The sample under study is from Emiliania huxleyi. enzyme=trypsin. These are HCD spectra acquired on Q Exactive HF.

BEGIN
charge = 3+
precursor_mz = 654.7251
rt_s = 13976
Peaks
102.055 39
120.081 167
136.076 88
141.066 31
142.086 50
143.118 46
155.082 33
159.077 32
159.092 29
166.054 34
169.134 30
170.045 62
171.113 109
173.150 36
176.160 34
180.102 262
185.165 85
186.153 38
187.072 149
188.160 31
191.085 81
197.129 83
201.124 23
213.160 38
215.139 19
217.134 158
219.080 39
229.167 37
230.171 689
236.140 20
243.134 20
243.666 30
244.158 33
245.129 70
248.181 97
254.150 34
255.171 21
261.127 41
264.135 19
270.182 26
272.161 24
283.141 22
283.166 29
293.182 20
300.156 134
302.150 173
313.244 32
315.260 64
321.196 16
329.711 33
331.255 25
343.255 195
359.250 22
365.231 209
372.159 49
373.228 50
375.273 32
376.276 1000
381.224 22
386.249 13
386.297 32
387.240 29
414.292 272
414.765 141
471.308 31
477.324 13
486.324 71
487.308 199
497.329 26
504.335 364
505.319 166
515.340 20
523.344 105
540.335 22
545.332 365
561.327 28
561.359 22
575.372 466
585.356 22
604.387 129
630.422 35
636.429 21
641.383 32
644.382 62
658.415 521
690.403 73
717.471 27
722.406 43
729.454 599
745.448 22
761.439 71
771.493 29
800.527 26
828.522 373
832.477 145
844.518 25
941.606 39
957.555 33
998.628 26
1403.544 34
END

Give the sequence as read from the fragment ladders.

The uncharged mass of the precursor at m/z 654.7251 (3+) is 1961.153 Da.

y-ion ladder, read starting at the C-terminus, from H2O plus a proton (19.018):
y1 376.276: +357.258 = K(+229.16)
y2 504.335: +128.059 = Q
y3 575.372: +71.037 = A
y4 722.406: +147.034 = M(+15.99)
Delta (MH+ - last y): 1239.75 = a gap of unknown composition

With a proton (1.007) as the starting point, the b ladder from the N-terminus reads:
b1 343.255: +342.248 = L/I with the terminal +229.16
b2 414.292: +71.037 = A
b3 545.332: +131.040 = M
b4 658.415: +113.083 = L/I
b5 729.454: +71.039 = A
b6 828.522: +99.068 = V
b7 941.606: +113.084 = L/I
b8 998.628: +57.022 = G

The complement of y 722.406 lies 242.13 from b 998.628: a gap that could be E + L/I

Combined: [TMT6plex]-LAMLAVLG<gap 242.13>M[Oxidation]AQK[TMT6plex]. These steps give only the mass of each gap. Read L as L or I.

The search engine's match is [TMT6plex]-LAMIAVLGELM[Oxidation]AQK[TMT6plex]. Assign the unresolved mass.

EL accounts for the 242.13 gap (calc. 242.127).
Whole peptide: calculated 1961.146 Da, measured 1961.153.

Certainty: 0.99
Fragment matches:
376.276: y1
230.171: intact tag
729.454: b5
658.415: b4
575.372: y3
828.522: b6
545.332: b3
504.335: y2
414.292: b2
487.308: y2-NH3
343.255: b1
187.072: GE internal
300.156: LGE internal
171.113: AV internal
185.165: VL-CO internal
191.085: M[Oxidation]A-CO internal
486.324: y2-H2O
315.260: a1
143.118: AV-CO internal
722.406: y4
261.127: LM[Oxidation] internal
102.055: Imm-E
219.080: M[Oxidation]A internal
941.606: b7
213.160: VL internal
630.422: a4
244.158: y2-NH3(2+)
957.555: y7-CH4SO
159.077: GE-CO internal
386.297: a2
771.493: y5-CH4SO
270.182: VLG internal
998.628: b8
800.527: a6
359.250: y1-NH3
243.134: EL internal
215.139: EL-CO internal